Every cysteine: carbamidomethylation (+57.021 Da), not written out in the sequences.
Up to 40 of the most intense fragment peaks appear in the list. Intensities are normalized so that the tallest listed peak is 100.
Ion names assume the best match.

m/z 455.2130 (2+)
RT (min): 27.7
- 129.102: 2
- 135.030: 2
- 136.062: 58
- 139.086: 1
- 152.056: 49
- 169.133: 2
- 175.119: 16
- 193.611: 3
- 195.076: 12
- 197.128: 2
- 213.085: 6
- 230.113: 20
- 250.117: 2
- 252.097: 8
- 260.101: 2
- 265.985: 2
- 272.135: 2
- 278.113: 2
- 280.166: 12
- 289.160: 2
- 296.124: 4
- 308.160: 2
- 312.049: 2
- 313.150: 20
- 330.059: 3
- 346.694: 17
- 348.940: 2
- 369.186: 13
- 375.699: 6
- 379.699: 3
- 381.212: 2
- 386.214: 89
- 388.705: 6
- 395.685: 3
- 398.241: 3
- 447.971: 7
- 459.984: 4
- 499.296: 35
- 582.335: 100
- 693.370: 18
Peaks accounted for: 175.12 = y1 +R; 289.16 = y2 +N; 386.21 = y3 +P; 499.30 = y4 +L; 230.11 = b2 +TQ; 272.14 = y2-NH3; 369.19 = y3-NH3; 582.34 = y5-H3PO4; 395.69 = y6-H2O(2+); 213.09 = b2-NH3; 313.15 = b3-H3PO4
Best match: TQT(+79.97)LPNR, 0.99
Modifications: phosphorylation on T3; Bonds covered: 5 of 6; Organism: Homo sapiens; Residues the ladder does not order: T1-Q2

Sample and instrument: Organism of origin: Homo sapiens. Sample details: material: cancer cell line. Digestion protease: trypsin. The instrument used was Q Exactive Plus.